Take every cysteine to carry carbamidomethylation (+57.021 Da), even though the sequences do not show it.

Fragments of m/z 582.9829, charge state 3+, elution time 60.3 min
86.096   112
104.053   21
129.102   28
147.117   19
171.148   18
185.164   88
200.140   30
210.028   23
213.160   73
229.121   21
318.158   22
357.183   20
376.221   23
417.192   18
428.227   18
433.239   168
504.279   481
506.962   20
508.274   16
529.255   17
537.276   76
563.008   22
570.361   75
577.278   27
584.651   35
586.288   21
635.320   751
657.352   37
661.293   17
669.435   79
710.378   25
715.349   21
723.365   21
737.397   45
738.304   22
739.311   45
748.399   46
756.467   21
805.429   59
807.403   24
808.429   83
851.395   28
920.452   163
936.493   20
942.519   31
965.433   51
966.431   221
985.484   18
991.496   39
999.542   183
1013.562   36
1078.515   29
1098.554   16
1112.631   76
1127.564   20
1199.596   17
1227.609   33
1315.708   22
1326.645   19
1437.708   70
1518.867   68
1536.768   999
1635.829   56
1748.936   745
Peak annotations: {"86.096": "immonium L/I", "104.053": "immonium M", "129.102": "y_1-H2O", "318.158": "y_7++", "376.221": "y_4", "433.239": "y_5", "504.279": "y_6", "570.361": "b_6", "635.320": "y_7", "669.435": "b_7", "748.399": "y_8", "756.467": "b_8", "805.429": "y_9", "808.429": "y_18-H2O++", "920.452": "y_10", "942.519": "b_10", "991.496": "y_11", "999.542": "b_11", "1078.515": "y_12", "1112.631": "b_12"}
Candidate sequences: {"IKGVTAVSADGLMAGGATK": "99%"}
Mods: none
Formula: C74H131N21O25S
Mass error: -4.4 ppm
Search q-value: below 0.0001
Precursor neutral mass: 1745.927 Da

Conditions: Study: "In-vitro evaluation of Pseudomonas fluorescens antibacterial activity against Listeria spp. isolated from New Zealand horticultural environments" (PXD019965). Sample species: Pseudomonas fluorescens. Sample conditions: material: cells; medium: BHI broth; time: 24 h growth; extract: whole-cell lysate, tryptic digest. Digestion protease: trypsin. Acquired on TripleTOF 6600.